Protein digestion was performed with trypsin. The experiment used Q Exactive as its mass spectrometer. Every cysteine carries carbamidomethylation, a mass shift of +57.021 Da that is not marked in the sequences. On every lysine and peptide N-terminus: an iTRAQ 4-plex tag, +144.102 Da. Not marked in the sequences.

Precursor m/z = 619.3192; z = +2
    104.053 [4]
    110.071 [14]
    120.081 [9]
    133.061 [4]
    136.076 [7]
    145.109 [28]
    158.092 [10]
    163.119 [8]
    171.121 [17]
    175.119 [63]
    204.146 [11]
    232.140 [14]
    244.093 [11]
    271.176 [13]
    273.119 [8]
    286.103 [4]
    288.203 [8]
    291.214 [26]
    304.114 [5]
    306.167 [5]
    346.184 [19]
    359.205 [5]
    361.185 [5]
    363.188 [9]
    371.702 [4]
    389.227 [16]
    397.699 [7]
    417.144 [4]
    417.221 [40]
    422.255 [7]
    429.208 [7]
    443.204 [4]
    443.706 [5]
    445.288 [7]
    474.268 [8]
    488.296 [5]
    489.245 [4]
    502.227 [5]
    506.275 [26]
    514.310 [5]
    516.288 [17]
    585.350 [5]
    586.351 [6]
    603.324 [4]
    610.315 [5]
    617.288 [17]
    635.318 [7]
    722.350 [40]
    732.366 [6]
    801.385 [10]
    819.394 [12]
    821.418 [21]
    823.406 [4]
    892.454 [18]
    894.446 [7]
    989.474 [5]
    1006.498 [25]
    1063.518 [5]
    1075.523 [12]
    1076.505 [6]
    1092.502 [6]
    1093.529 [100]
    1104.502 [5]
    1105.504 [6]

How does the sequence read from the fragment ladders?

With m/z 619.3192 and charge 2+, the precursor has a neutral mass of 1236.624 Da.

From the C-terminus, the y series, with water plus one proton (19.018) as its origin:
y1 175.119: +156.101 = R
y2 288.203: +113.084 = L/I
y4 506.275: +218.072 = perhaps A + M(+15.99), or M + S (order unknown)
y5 635.318: +129.043 = E
y6 722.350: +87.032 = S
y7 821.418: +99.068 = V
y8 892.454: +71.036 = A
y9 1006.498: +114.044 = N
How far from the last y ion to MH+? 231.13 = S with the terminal +144.10

Beginning at a proton (1.007), read the b ions from the N-terminus:
b1 232.140: +231.133 = S with the terminal +144.10
b2 346.184: +114.044 = N
b3 417.221: +71.037 = A
b4 516.288: +99.067 = V
b5 603.324: +87.036 = S
b6 732.366: +129.042 = E
b7 819.394: +87.028 = S
b9 1063.518: +244.124 = perhaps F + P, or L/I + M (order unknown)
From the last b ion to the whole peptide (MH+ - H2O): 156.10 = R

Joining the ladders at b 819.394 and y 288.203: 131.04 = M

So the match is SNAVSESMIR, and its mass works out to 1236.625 Da. Note that the steps do not separate L from I.

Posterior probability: 99%
Assigned peaks:
| m/z | ion |
|---|---|
| 104.05 | immonium M |
| 145.11 | cleaved tag |
| 158.09 | y1-NH3 |
| 175.12 | y1 |
| 204.15 | a1 |
| 232.14 | b1 |
| 271.18 | y2-NH3 |
| 286.10 | int SES-H2O |
| 288.20 | y2 |
| 304.11 | int SES |
| 346.18 | b2 |
| 389.23 | a3 |
| 417.22 | b3 |
| 488.30 | a4 |
| 489.25 | y4-NH3 |
| 506.28 | y4 |
| 516.29 | b4 |
| 603.32 | b5 |
| 610.32 | p-H2O 2+ |
| 635.32 | y5 |
| 722.35 | y6 |
| 732.37 | b6 |
| 801.39 | b7-H2O |
| 819.39 | b7 |
| 821.42 | y7 |
| 892.45 | y8 |
| 989.47 | y9-NH3 |
| 1006.50 | y9 |
| 1063.52 | b9 |